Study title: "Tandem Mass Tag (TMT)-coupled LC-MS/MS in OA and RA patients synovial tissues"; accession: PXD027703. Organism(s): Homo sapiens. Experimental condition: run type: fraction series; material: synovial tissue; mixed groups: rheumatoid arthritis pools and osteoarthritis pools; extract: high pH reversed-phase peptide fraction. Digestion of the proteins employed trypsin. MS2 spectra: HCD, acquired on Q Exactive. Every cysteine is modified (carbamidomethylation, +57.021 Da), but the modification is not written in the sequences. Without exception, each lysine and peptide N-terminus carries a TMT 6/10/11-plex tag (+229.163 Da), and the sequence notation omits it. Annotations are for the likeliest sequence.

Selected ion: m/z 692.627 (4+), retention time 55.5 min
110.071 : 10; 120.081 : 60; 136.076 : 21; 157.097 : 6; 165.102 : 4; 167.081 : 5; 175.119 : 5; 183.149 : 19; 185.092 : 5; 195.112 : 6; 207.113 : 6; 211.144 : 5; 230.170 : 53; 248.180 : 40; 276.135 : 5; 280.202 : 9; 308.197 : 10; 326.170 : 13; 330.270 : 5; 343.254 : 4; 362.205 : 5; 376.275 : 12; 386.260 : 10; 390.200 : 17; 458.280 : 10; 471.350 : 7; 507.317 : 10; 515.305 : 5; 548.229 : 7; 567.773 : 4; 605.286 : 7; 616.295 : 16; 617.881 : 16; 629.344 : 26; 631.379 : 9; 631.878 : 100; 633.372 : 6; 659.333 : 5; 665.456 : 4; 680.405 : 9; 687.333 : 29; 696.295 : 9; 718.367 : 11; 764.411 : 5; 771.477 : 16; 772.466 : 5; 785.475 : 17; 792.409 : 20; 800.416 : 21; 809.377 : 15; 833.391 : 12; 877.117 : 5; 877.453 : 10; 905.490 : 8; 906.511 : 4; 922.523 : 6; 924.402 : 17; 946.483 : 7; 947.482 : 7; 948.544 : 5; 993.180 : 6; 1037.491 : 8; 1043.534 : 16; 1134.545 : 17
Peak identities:
120.081 → Imm-F
136.076 → Imm-Y
175.119 → y1+
230.170 → cleaved tag
308.197 → internal PPI
326.170 → internal PLD
343.254 → b1+
458.280 → b2+
515.305 → b3+
629.344 → b4+
631.878 → b7++
665.456 → internal LKPP
680.405 → b8++
696.295 → y5-CH4SO+
764.411 → a5+
785.475 → b10++
792.409 → b5+
809.377 → y6-CH4SO+
905.490 → b6+
924.402 → y7-CH4SO+
1037.491 → y8-CH4SO+
1134.545 → y9-CH4SO+
Putative peptide: LDGNYLKPPIPLDLMM(+15.99)CFR
Match confidence: 50%
Alternative assignments: LDGNYLKPPIPLDLM(+15.99)MCFR 45%
The site of the modification is ambiguous.
Protein: Prolargin (PRELP, P51888)
Location: 357-375
Organism: Homo sapiens